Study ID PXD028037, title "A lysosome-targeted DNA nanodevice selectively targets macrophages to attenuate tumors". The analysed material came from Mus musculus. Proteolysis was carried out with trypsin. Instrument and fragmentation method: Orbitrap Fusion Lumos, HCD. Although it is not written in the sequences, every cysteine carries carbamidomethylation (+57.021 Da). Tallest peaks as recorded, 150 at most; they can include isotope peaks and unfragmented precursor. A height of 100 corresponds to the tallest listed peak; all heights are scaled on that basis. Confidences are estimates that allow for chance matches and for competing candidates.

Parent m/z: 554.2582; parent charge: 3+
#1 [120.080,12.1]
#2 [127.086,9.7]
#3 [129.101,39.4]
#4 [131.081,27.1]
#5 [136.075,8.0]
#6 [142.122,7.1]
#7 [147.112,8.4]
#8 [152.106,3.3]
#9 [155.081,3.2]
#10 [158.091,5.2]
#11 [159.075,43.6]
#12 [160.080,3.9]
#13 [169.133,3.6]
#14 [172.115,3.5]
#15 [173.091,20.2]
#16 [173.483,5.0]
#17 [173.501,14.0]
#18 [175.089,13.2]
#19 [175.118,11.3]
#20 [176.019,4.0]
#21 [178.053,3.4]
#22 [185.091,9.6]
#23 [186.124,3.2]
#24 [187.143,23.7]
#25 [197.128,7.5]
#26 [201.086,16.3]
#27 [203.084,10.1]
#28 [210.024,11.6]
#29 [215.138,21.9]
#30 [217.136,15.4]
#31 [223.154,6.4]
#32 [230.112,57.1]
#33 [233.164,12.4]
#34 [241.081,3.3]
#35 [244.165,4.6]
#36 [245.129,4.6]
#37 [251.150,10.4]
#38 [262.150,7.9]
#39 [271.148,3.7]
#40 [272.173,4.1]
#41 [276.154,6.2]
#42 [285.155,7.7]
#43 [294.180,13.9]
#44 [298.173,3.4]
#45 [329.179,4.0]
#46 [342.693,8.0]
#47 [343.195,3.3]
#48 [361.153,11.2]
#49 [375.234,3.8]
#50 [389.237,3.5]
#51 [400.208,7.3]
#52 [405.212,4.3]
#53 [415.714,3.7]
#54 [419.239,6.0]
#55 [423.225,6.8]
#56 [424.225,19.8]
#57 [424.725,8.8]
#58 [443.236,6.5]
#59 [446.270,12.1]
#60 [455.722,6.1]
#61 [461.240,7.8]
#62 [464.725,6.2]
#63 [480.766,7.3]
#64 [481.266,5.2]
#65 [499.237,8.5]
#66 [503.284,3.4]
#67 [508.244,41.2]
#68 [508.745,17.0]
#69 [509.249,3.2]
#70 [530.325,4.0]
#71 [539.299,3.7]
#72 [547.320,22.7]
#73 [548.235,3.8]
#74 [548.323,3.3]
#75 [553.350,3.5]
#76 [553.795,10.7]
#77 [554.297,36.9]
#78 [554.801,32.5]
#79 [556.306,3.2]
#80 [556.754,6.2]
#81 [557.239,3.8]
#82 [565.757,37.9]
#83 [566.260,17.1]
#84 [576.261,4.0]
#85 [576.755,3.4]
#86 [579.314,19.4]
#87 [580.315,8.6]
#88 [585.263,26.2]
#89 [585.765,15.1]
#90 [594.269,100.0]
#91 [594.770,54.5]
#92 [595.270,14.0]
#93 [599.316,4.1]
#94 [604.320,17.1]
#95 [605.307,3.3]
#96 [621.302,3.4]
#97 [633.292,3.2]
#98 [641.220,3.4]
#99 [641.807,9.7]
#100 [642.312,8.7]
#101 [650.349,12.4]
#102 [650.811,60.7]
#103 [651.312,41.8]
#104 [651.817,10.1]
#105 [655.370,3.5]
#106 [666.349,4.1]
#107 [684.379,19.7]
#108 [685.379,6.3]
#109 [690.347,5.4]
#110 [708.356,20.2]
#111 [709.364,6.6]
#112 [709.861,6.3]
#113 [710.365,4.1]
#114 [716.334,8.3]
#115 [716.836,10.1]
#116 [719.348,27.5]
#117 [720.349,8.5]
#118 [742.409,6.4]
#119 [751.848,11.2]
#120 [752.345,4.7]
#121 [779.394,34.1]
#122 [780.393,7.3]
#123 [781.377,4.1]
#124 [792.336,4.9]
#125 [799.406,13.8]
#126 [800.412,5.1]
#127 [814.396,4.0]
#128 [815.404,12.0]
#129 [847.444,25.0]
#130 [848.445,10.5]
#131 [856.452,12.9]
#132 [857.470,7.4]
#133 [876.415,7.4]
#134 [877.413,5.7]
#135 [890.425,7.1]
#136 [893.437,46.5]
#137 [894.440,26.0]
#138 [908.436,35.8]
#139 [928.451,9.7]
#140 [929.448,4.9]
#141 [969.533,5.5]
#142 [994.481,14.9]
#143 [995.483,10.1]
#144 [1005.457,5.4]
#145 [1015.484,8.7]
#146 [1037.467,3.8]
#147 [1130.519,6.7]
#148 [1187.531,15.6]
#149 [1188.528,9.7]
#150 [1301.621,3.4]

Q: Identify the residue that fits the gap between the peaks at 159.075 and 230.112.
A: Gap: 71.037 | Match: alanine (A) | Residue mass: 71.037

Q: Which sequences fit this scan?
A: SAAMLGN[+0.9840]SEDHTALSR (99%)

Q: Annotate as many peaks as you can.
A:
594.269	y11(2+)
650.811	y12(2+)
230.112	b3
594.770	y11(2+) M+1
159.075	b2
651.312	y12(2+) M+1
508.244	y9(2+)
565.757	y10(2+)
131.081	a2
585.263	y11-H2O(2+)
547.320	y5
173.091	int(TA)
684.379	y6
566.260	y10(2+) M+1
508.745	y9(2+) M+1
1187.531	y11
585.765	y11-H2O(2+) M+1
595.270	y11(2+) M+2
799.406	y7
175.089	int(AM-CO)
446.270	y4
175.118	y1
361.153	b4
751.848	y14(2+)
716.836	y13(2+) M+1
203.084	int(AM)
651.817	y12(2+) M+2
928.451	y8
641.807	y12-H2O(2+)
1188.528	y11 M+1
642.312	y12-H2O(2+) M+1
1015.484	y9
499.237	y9-H2O(2+)
716.334	y13(2+)
342.693	y6(2+)
262.150	y2
400.208	y7(2+)
1130.519	y10
685.379	y6 M+1
556.754	y10-H2O(2+)
464.725	y8(2+)
455.722	y8-H2O(2+)
158.091	y1-NH3
800.412	y7 M+1
929.448	y8 M+1
752.345	y14(2+) M+1
245.129	y2-NH3
160.080	b2 M+1
557.239	y10-NH3(2+)
375.234	y3
548.323	y5 M+1
343.195	y6(2+) M+1
155.081	int(TA-H2O)
509.249	y9(2+) M+2